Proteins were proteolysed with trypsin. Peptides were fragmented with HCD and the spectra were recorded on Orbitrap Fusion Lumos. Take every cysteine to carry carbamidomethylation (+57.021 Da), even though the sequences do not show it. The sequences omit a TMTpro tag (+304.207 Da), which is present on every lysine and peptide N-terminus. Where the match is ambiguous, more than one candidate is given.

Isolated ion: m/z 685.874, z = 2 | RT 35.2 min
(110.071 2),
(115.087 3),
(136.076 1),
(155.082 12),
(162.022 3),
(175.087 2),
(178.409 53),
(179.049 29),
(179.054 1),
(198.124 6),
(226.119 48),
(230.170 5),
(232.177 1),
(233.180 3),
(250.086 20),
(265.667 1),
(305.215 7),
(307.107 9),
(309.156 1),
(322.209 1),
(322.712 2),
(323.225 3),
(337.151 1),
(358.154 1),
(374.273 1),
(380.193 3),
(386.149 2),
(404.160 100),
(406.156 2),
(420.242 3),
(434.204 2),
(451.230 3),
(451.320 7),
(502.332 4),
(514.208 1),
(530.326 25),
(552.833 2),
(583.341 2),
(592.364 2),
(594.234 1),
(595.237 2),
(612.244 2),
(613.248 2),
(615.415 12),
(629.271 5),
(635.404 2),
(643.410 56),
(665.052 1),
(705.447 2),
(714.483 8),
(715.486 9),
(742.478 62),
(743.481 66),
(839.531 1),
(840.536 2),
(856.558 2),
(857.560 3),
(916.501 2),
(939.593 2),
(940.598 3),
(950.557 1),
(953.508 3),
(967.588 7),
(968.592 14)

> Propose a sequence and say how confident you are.
PQLVPQPGAC
Estimated probability: 0.99
Other possibilities: none close

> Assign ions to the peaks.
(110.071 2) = none,
(115.087 3) = none,
(136.076 1) = none,
(155.082 12) = internal-PG,
(162.022 3) = none,
(175.087 2) = none,
(178.409 53) = none,
(179.049 29) = y1,
(179.054 1) = none,
(198.124 6) = internal-PQ-CO,
(226.119 48) = internal-PQ,
(230.170 5) = none,
(232.177 1) = none,
(233.180 3) = none,
(250.086 20) = y2,
(265.667 1) = none,
(305.215 7) = tag ion,
(307.107 9) = y3,
(309.156 1) = none,
(322.209 1) = none,
(322.712 2) = none,
(323.225 3) = none,
(337.151 1) = none,
(358.154 1) = none,
(374.273 1) = a1,
(380.193 3) = internal-PQPG,
(386.149 2) = y4-H2O,
(404.160 100) = y4,
(406.156 2) = none,
(420.242 3) = none,
(434.204 2) = none,
(451.230 3) = internal-PQPGA,
(451.320 7) = none,
(502.332 4) = a2,
(514.208 1) = none,
(530.326 25) = b2,
(552.833 2) = none,
(583.341 2) = none,
(592.364 2) = none,
(594.234 1) = none,
(595.237 2) = none,
(612.244 2) = y6-NH3,
(613.248 2) = none,
(615.415 12) = a3,
(629.271 5) = y6,
(635.404 2) = none,
(643.410 56) = b3,
(665.052 1) = none,
(705.447 2) = none,
(714.483 8) = a4,
(715.486 9) = none,
(742.478 62) = b4,
(743.481 66) = none,
(839.531 1) = b5,
(840.536 2) = none,
(856.558 2) = none,
(857.560 3) = none,
(916.501 2) = none,
(939.593 2) = a6,
(940.598 3) = none,
(950.557 1) = b6-NH3,
(953.508 3) = none,
(967.588 7) = b6,
(968.592 14) = none

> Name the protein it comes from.
Tubulin-specific chaperone D (TBCD, Q9BTW9), residues 1183 to 1192.

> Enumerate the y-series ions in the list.
y1, y2, y3, y4 and y6.

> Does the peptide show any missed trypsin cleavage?
None.

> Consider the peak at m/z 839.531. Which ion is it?
m/z 839.531 = b5; the first 5 residues (PQLVP), charge 1+.